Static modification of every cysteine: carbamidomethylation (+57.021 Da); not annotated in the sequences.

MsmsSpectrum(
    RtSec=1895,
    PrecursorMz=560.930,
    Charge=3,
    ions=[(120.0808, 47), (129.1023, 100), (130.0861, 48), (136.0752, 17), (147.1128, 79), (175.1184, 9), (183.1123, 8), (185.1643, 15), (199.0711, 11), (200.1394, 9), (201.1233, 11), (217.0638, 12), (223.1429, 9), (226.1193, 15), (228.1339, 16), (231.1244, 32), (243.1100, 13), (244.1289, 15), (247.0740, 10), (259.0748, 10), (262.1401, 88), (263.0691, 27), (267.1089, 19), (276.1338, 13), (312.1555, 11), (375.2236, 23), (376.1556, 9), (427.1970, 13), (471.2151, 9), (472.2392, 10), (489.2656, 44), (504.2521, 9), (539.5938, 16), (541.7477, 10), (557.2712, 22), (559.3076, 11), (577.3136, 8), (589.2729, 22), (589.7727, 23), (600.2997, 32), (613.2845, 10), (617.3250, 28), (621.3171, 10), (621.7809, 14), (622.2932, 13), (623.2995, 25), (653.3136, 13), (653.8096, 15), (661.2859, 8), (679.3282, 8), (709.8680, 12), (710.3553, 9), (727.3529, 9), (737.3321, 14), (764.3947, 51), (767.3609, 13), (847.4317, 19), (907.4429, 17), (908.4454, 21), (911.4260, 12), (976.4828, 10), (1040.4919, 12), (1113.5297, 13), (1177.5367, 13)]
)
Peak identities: 120.0808 (F immonium) | 129.1023 (y1-H2O) | 130.0861 (y1-NH3) | 147.1128 (y1) | 199.0711 (b2-CH4SO) | 200.1394 (NL-CO internal) | 228.1339 (NL internal) | 243.1100 (QN internal) | 244.1289 (y2-H2O) | 262.1401 (y2) | 263.0691 (b2) | 267.1089 (HE internal) | 276.1338 (FQ internal) | 312.1555 (b5-H2O^2) | 375.2236 (y3) | 376.1556 (b3) | 472.2392 (y4-NH3) | 489.2656 (y4) | 504.2521 (b4) | 539.5938 (precursor-CH4SO^3) | 557.2712 (y9-CH4SO^2) | 577.3136 (b5-CH4SO) | 589.2729 (y9^2) | 589.7727 (y9^2 M+1) | 600.2997 (y5-NH3) | 617.3250 (y5) | 621.3171 (y10-CH4SO^2) | 623.2995 (b5-H2O) | 653.3136 (y10^2) | 653.8096 (y10^2 M+1) | 709.8680 (y11^2) | 764.3947 (y6) | 767.3609 (y12^2) | 847.4317 (y7-CH4SO) | 911.4260 (y7) | 1040.4919 (y8) | 1113.5297 (y9-CH4SO) | 1177.5367 (y9)
Sequences that fit: {"M[+15.9949]DLKHEM[+15.9949]FQNLDK": "99%"}
Molecular formula: C71H113N19O24S2
Theoretical neutral mass: 1679.7647 Da
Explained intensity: 75%
Bond coverage: 12 of 12
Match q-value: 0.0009
Protein's organism: Pseudoramibacter alactolyticus
Stretches of unproven order: none

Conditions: The study covers Anaerostipes caccae and Pseudoramibacter alactolyticus. Sample conditions: material: cells; time: mid-exponential phase. The sample was digested using trypsin. Instrument and fragmentation method: Q Exactive, HCD.